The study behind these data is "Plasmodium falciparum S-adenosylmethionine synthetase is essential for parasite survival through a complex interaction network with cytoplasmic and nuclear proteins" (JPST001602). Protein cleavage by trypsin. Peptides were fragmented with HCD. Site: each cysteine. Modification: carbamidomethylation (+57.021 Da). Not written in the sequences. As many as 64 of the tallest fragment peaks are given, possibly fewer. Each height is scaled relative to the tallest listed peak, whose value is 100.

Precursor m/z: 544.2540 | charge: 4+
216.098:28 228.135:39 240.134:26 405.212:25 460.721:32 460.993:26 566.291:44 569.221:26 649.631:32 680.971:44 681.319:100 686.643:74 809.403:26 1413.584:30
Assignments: [(566.291, "y4"), (681.319, "y5 +D"), (809.403, "y6 +K"), (405.212, "y6++"), (649.631, "y15+++"), (228.135, "b2 +VQ"), (460.721, "y7-H2O++"), (216.098, "int(TN)")]
Likeliest peptide: VQTNEKDEYEEKDEVYR
Certainty: fairly high
Mods: none | Elemental formula: C92H140N24O37 | Theoretical neutral mass: 2172.9811 Da | Precursor mass error: +2.7 ppm | Intensity explained: 59% | Bonds covered: 4 of 16 | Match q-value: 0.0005 | Stretches of unproven order: V1-Q2, T3-E11, E14-R17